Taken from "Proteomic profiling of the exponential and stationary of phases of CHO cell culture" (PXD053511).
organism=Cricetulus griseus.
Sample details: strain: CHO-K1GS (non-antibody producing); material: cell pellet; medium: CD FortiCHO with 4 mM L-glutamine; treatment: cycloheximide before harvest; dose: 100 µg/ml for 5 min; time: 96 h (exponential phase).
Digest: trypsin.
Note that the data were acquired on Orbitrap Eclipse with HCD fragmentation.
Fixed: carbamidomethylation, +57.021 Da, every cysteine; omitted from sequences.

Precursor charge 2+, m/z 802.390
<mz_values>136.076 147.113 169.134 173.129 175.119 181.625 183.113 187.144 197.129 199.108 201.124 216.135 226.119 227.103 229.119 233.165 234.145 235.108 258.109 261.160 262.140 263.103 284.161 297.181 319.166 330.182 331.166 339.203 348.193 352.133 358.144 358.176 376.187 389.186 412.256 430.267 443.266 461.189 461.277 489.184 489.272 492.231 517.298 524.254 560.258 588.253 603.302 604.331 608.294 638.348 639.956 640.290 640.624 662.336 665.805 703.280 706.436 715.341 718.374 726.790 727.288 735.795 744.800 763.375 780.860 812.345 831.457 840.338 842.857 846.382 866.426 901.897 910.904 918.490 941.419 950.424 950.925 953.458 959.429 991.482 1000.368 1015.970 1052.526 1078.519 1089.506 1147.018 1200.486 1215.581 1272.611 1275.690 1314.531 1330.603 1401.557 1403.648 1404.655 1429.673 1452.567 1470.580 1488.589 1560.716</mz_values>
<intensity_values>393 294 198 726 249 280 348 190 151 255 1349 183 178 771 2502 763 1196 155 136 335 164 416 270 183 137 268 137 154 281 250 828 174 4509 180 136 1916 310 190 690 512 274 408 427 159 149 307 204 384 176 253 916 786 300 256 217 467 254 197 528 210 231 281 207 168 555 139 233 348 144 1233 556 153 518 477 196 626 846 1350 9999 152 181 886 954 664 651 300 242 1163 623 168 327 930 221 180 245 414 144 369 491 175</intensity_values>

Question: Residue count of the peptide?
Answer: Peptide length = 15 residues.

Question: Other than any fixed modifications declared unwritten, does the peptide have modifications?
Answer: No, there is none to report.

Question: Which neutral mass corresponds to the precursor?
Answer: Subtract 1.00728 from the m/z and multiply the result by 2: 1602.765 Da.

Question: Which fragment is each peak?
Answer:
* 147.113 = y1
* 262.140 = y2
* 492.231 = y4
* 662.336 = y6
* 866.426 = y8
* 953.458 = y9
* 1052.526 = y10
* 1215.581 = y11
* 608.294 = y11^2
* 1272.611 = y12
* 1403.648 = y13
* 201.124 = b2
* 389.186 = b4
* 183.113 = b2-18
* 173.129 = a2
* 136.076 = imm. Y
* 1404.655 = y13+i

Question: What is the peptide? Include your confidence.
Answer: SLMGYVSGFGITEDK
Assignment confidence: 0.99
Other contenders: none found
Probably co-isolated: LDFLPEMMVDHCSLNSSPVSK (3+, m/z 802.71): b2 229.119, y2 234.145, b3 376.187, y4 430.267, b4 489.272, y5 517.298, y6 604.331, y7 718.374, y8 831.457, y9 918.490, y10 1078.519, y12 1330.603, y13 1429.673, y14 1560.716